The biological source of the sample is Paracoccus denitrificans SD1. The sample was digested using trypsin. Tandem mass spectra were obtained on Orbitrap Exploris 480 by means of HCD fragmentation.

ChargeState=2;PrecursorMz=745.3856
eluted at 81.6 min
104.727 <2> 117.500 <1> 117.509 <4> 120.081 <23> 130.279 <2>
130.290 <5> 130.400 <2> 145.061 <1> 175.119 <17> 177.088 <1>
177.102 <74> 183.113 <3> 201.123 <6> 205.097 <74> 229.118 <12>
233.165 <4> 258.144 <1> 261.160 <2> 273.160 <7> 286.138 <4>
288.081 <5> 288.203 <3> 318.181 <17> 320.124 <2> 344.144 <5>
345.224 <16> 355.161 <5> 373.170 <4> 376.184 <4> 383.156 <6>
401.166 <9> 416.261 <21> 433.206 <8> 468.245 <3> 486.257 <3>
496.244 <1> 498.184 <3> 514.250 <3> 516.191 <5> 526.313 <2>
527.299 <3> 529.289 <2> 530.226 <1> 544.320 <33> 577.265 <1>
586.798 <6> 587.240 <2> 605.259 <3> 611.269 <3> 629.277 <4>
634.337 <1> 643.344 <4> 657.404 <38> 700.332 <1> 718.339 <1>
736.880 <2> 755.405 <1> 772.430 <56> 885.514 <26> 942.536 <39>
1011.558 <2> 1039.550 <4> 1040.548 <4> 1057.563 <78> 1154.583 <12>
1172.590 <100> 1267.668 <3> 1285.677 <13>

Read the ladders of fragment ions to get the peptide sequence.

Precursor m/z 745.3856, charge 2+, neutral mass 1488.757 Da.

y ladder, read from the C-terminal end, beginning with water plus a proton (19.018):
y1 175.119: +156.101 = R
y2 288.203: +113.084 = L/I
y3 345.224: +57.021 = G
y4 416.261: +71.037 = A
y5 544.320: +128.059 = Q
y6 657.404: +113.084 = L/I
y7 772.430: +115.026 = D
y8 885.514: +113.084 = L/I
y9 942.536: +57.022 = G
y10 1057.563: +115.027 = tentatively D
y11 1172.590: +115.027 = D
y12 1285.677: +113.087 = L/I
Final y -> MH+: 204.09 = possibly F + G (order not shown)

Starting from a proton (1.007), the b series reads from the N-terminus:
b2 205.097: +204.090 = possibly F + G (order not shown)
b3 318.181: +113.084 = L/I
b4 433.206: +115.025 = D
b6 605.259: +172.053 = possibly D + G (order not shown)
b7 718.339: +113.080 = L/I

Partial sequence: <gap 204.090>LD<gap 115.027>GLDLQAGLR. Read L as L or I.

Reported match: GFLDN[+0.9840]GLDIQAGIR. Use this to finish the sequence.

GF weighs 204.090, for the gap of 204.090.
N[+0.9840] weighs 115.027, for the gap of 115.027.
Peptide mass: 1488.757 Da (calculated).

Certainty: firm
Ion assignments: 175.119 = y1, 288.203 = y2, 345.224 = y3, 416.261 = y4, 544.320 = y5, 657.404 = y6, 772.430 = y7, 885.514 = y8, 942.536 = y9, 1057.563 = y10, 529.289 = y10^2, 1172.590 = y11, 586.798 = y11^2, 1285.677 = y12, 643.344 = y12^2, 205.097 = b2, 318.181 = b3, 433.206 = b4, 605.259 = b6, 718.339 = b7, 527.299 = y5-NH3, 755.405 = y7-NH3, 1039.550 = y10-H2O, 1154.583 = y11-H2O, 1267.668 = y12-H2O, 634.337 = y12-H2O^2, 530.226 = b5-H2O, 587.240 = b6-H2O, 700.332 = b7-H2O, 177.102 = a2, 577.265 = a6, 201.123 = int(LD-CO), 229.118 = int(LD), 233.165 = int(FL-CO), 261.160 = int(FL), 286.138 = int(N[+0.9840]GL), 288.081 = int(DN[+0.9840]G), 344.144 = int(LDN[+0.9840]), 376.184 = int(FLD), 401.166 = int(LDN[+0.9840]G), 120.081 = F immonium, 1040.548 = y10-H2O+i